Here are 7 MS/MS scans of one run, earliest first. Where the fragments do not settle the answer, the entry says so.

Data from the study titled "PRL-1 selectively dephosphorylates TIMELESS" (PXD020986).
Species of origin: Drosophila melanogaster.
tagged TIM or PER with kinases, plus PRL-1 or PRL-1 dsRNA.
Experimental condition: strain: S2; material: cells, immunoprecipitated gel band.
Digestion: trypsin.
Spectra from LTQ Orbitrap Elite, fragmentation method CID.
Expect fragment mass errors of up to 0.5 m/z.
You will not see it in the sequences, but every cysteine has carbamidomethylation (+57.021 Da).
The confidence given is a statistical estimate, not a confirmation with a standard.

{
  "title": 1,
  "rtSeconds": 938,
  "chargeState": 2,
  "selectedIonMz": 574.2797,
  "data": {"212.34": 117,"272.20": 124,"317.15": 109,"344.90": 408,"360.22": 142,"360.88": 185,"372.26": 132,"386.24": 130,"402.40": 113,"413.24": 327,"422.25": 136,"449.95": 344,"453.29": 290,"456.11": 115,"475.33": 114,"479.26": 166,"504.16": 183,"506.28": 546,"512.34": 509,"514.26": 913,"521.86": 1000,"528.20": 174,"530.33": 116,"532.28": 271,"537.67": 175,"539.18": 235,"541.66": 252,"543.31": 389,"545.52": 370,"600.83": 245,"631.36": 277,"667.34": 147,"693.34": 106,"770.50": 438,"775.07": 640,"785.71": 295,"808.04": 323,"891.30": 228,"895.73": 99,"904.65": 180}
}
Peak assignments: no assignments
Best hit: none found

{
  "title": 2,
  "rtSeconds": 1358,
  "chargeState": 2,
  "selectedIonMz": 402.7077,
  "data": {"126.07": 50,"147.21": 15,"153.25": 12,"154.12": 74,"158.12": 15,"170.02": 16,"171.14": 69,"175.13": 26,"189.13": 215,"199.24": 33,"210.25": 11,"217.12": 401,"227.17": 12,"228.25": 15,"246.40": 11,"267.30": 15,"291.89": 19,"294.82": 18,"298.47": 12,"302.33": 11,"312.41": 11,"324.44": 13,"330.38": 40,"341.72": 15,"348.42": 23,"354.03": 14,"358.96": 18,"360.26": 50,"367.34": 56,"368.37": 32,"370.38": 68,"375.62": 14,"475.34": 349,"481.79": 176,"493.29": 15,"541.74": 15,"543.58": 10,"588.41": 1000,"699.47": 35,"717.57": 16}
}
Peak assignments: 189.13 = a2 | 199.24 = b2-H2O | 217.12 = b2 | 330.38 = b3 | 360.26 = y3 | 475.34 = y4 | 588.41 = y5 | 699.47 = y6-H2O
Best hit: SEIDNVK
Confidence: very likely, 90%

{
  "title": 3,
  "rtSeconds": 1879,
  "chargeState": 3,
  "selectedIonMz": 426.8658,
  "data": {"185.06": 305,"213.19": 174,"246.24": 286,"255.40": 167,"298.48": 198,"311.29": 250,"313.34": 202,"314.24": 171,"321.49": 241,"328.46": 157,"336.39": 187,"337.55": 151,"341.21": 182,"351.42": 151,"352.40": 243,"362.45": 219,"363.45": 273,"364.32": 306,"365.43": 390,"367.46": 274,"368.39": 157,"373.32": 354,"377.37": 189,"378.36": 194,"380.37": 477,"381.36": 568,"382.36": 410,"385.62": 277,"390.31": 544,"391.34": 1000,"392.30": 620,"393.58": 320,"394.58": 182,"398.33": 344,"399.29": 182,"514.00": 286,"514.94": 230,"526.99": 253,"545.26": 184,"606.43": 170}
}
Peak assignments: no assignments
Best hit: unidentified

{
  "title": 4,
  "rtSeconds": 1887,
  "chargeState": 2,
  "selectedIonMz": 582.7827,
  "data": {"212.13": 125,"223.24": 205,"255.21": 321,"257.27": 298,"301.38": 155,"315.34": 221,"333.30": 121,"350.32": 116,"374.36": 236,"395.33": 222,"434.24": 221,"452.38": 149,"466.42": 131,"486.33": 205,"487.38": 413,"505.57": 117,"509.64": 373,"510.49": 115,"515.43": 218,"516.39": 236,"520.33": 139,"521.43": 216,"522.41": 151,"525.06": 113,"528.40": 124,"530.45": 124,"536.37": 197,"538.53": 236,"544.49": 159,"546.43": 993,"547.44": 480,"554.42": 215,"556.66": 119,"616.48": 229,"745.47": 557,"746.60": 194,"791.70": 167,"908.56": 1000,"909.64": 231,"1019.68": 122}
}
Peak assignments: no assignments
Best hit: no peptide assigned

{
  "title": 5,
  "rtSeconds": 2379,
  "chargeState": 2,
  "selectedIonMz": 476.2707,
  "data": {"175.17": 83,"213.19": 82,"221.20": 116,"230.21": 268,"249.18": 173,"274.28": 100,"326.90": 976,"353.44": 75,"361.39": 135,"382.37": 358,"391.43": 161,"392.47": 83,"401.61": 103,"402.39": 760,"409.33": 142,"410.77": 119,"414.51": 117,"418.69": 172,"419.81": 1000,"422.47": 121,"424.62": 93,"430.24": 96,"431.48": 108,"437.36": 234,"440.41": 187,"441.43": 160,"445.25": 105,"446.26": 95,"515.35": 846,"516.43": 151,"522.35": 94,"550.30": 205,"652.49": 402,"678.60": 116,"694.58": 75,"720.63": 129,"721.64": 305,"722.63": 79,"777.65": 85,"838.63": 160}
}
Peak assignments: no assignments
Best hit: unassigned

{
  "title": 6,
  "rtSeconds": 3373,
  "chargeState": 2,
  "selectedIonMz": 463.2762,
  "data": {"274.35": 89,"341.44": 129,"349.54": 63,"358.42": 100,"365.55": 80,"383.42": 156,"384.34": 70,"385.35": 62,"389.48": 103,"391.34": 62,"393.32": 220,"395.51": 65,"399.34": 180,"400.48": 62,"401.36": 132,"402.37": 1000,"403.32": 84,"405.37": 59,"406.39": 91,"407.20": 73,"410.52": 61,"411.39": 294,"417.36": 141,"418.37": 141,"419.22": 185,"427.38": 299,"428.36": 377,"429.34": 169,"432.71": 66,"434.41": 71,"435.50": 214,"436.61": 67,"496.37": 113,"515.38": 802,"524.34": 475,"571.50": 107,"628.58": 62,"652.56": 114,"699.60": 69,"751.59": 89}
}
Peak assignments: no assignments
Best hit: no peptide assigned

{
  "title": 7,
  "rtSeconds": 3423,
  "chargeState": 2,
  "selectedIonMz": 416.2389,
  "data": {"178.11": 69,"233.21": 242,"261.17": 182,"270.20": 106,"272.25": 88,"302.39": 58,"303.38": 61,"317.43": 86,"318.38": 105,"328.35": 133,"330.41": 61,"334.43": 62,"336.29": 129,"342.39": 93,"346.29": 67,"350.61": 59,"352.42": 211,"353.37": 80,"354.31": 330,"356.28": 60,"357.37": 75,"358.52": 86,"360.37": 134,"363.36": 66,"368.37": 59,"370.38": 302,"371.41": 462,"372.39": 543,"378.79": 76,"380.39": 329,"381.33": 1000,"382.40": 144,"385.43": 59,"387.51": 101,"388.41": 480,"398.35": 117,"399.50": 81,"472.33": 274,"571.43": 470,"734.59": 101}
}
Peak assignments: no assignments
Best hit: no reliable match